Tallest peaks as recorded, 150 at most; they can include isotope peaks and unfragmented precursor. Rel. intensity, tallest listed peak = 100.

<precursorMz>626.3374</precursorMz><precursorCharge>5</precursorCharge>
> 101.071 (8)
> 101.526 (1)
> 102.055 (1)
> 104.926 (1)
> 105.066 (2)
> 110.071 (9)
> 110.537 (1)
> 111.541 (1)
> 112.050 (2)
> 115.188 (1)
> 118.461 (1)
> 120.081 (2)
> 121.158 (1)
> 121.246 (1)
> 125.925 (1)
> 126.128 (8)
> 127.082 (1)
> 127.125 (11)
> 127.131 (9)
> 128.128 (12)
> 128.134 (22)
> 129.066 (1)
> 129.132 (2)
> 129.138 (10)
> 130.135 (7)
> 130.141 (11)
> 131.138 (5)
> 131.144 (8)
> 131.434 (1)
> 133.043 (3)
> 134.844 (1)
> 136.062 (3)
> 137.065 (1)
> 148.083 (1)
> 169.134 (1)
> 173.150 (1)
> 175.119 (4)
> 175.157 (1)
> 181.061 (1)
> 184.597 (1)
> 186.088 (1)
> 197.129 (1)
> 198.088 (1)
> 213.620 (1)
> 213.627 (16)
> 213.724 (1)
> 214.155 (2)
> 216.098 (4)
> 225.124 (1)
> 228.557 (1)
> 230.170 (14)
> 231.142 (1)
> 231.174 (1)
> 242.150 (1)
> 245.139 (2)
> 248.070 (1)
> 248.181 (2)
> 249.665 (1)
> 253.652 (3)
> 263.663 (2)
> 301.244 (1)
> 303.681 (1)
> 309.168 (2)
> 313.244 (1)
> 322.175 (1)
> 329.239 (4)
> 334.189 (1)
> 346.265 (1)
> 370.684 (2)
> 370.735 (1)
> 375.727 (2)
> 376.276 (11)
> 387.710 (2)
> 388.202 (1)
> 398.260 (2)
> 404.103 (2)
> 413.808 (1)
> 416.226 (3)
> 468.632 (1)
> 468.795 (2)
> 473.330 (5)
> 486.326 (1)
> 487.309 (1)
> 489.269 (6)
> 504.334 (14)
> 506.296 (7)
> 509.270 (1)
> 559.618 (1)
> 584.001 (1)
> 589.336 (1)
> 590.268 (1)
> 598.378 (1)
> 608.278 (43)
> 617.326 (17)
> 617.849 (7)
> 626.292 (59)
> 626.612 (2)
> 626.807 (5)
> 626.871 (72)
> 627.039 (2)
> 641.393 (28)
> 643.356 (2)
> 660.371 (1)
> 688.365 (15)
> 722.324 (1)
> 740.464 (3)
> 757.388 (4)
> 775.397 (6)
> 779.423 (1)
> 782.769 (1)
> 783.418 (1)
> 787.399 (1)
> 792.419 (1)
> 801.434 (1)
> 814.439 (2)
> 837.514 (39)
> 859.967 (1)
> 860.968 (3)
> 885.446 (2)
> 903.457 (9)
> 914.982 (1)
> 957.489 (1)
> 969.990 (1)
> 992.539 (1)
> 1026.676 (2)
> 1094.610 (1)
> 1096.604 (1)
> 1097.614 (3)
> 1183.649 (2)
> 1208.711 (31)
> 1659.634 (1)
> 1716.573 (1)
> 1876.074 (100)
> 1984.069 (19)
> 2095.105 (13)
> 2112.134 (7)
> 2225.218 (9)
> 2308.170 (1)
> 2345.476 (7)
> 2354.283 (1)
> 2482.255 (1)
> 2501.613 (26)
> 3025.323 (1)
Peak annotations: y5 = 837.51, y3 = 641.39, reporter ion = 128.13, y13 = 1984.07, b3 = 617.33, b4 = 688.37, intact tag = 230.17, y2 = 504.33, y14-NH3 = 2095.11, reporter ion = 128.13, y1 = 376.28, reporter ion = 130.14, reporter ion = 127.13, reporter ion = 129.14, b6 = 903.46, y15 = 2225.22, immonium H = 110.07, reporter ion = 127.13, reporter ion = 131.14, reporter ion = 126.13, immonium Q = 101.07, y14 = 2112.13, reporter ion = 130.14, b2 = 489.27, b5 = 775.40, reporter ion = 131.14, b5-H2O = 757.39, b1 = 329.24, y4 = 740.46, immonium C(cam) = 133.04, b6-H2O = 885.45, y8 = 1183.65, reporter ion = 129.13, y6++ = 468.80, y2-NH3 = 487.31, y7 = 1096.60, a3 = 589.34, y4++ = 370.74, y13++ = 992.54, immonium E = 102.06, a4 = 660.37, intact tag iso1 = 231.17, PVH internal = 334.19, y2-H2O = 486.33, a1 = 301.24
Best hit: (tmt)-VC(cam)QASQLQGQK(tmt)EESC(cam)VPVHQK(tmt) 0.99
Calculated mass: 3126.6523 Da
Cleavages seen: 16 of 20
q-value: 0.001
From protein: A-kinase anchor protein 1, mitochondrial (AKAP1, Q92667)
Observed mass: 3126.651 Da
Order taken from the database: G9-E13

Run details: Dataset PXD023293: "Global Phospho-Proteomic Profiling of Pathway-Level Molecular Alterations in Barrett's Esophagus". Biological source: Homo sapiens. The sample: material: esophageal biopsy; multiplexed: Barrett's esophagus, paired adjacent normal and non-Barrett's control biopsies. Peptides were generated by digestion with trypsin. Recorded on Q Exactive HF-X. Where isotope peaks gave a fragment's charge, it was converted to its singly charged m/z.